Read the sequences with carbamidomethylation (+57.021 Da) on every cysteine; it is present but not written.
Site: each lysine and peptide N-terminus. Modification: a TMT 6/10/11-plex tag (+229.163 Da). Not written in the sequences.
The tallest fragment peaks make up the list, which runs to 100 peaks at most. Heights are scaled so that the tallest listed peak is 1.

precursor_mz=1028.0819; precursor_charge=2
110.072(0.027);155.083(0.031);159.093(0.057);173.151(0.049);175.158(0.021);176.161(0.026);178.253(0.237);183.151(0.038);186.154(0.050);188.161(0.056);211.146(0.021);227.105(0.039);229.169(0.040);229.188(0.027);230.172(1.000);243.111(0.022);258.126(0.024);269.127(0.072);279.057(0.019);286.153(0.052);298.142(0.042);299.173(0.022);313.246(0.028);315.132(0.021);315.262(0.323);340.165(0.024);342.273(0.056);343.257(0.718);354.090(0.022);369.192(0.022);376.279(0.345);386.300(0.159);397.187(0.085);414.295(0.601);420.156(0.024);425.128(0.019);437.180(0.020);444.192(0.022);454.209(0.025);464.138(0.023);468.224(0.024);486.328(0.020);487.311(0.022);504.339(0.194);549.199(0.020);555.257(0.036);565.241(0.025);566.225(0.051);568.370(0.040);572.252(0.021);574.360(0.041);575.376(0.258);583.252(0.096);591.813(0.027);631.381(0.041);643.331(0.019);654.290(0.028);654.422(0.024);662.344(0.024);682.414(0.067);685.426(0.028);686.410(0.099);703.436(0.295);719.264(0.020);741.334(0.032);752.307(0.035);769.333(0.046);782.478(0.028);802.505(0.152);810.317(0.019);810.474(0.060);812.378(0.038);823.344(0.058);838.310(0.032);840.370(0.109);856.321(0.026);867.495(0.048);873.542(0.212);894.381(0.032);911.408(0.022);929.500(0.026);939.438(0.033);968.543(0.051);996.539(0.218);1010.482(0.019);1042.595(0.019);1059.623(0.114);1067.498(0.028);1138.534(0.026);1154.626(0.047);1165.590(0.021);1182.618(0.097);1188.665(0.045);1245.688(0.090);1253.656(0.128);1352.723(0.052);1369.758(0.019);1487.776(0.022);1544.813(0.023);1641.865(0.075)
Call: LAPGNQGEWAVQAQK (very high)
Modified residues: only the fixed ones
Theoretical neutral mass: 2054.1315 Da
Explained intensity: 76%
Bonds covered: 14 of 14
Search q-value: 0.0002
From protein: Major membrane immunogen, membrane-anchored lipoprotein (Dhaf_1503, B8FP30)
Order taken from the database: none
Fragment ions:
155.083  PG internal
159.093  Imm-W
230.172  cleaved tag
243.111  NQ internal
258.126  WA internal
269.127  PGN internal
299.173  AVQ internal
315.132  QGE internal
315.262  a1
340.165  APGN internal
343.257  b1
376.279  y1
386.300  a2
397.187  PGNQ internal
414.295  b2
444.192  GEWA internal
454.209  PGNQG internal
486.328  y2-18
487.311  y2-17
504.339  y2
568.370  b4
575.376  y3
583.252  PGNQGE internal
654.422  a5
682.414  b5
685.426  y4-18
686.410  y4-17
703.436  y4
782.478  a6
802.505  y5
810.474  b6
867.495  b7
873.542  y6
968.543  a8
996.539  b8
1042.595  y7-17
1059.623  y7
1154.626  a9
1165.590  b9-17
1182.618  b9
1188.665  y8
1245.688  y9
1253.656  b10
1352.723  b11
1544.813  y12
1641.865  y13

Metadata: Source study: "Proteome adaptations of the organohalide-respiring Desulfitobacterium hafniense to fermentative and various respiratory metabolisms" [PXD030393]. The material is from Desulfitobacterium hafniense DCB-2. Proteins were cut into peptides with trypsin. Measured on Orbitrap Fusion Lumos (HCD).